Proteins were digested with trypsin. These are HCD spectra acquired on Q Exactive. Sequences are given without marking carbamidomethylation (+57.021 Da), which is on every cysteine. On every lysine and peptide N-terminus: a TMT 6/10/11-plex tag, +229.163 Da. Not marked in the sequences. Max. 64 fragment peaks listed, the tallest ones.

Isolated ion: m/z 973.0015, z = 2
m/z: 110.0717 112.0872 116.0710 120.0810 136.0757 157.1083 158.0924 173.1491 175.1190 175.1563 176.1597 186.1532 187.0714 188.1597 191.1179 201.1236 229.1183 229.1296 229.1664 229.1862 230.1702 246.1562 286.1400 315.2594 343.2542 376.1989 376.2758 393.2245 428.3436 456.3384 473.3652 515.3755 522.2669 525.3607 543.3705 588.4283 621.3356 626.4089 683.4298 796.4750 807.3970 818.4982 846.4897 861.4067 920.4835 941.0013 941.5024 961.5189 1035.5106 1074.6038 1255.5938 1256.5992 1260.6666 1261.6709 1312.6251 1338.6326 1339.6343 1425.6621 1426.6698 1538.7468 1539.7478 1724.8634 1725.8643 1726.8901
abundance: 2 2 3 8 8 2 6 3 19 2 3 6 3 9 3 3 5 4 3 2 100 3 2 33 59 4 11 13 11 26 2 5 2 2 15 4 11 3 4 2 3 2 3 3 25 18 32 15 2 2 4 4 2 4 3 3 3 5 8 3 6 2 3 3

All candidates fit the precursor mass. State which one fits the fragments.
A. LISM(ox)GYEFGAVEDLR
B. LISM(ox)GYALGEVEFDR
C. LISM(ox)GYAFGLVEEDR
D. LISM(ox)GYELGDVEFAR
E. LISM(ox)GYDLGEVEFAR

E, which is LISM(ox)GYDLGEVEFAR.

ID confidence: firm, 99%
Identified fragments: tag ion at 230.1702, b1 at 343.2542, a1 at 315.2594, prec-CH4SO++ isotope at 941.5024, b2 at 456.3384, y8 at 920.4835, y1 at 175.1190, prec-CH4SO++ at 941.0013, b7-CH4SO at 961.5189, b3 at 543.3705, y3 at 393.2245, a2 at 428.3436, y5 at 621.3356, imm Y at 136.0757, y13-CH4SO isotope at 1426.6698, imm F at 120.0810, y1-NH3 at 158.0924, y14-CH4SO isotope at 1539.7478, a3 at 515.3755, y13-CH4SO at 1425.6621, internal DL at 229.1183, y11 isotope at 1256.5992, b5-CH4SO at 683.4298, y11 at 1255.5938, y3-NH3 at 376.1989, y2-NH3 at 229.1296, y14-CH4SO at 1538.7468, b4-CH4SO at 626.4089, y12-CH4SO isotope at 1339.6343, internal GE at 187.0714, internal IS at 201.1236, y2 at 246.1562, y7 at 807.3970, y12-CH4SO at 1338.6326, b6-CH4SO at 846.4897, y9 at 1035.5106, b3-H2O at 525.3607, y1-H2O at 157.1083, y4 at 522.2669, imm R-NH3 at 112.0872, b10-CH4SO at 1260.6666, b8-CH4SO at 1074.6038, internal DLG at 286.1400